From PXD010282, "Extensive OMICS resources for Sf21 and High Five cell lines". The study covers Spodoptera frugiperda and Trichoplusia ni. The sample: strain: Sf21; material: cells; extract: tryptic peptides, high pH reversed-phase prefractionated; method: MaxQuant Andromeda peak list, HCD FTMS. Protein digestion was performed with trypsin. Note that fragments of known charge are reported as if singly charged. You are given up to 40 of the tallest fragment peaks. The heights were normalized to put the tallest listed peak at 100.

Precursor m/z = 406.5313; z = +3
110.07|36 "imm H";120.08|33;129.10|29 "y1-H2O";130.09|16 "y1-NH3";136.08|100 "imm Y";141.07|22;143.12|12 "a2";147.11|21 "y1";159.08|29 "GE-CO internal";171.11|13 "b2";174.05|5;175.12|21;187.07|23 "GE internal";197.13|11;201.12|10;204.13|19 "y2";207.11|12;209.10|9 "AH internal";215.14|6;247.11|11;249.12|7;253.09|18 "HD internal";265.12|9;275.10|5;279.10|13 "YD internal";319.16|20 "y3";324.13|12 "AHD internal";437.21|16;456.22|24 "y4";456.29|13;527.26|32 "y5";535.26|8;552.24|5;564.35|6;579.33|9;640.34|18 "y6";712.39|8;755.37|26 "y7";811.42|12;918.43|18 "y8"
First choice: LGEYDIAHDGK (firm)
PTMs: none; Precursor error: -0.3 ppm; Explained intensity: 68%; Backbone bonds with an ion: 9 of 10; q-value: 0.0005; Precursor neutral mass: 1216.572 Da; Order taken from the database: L1-G2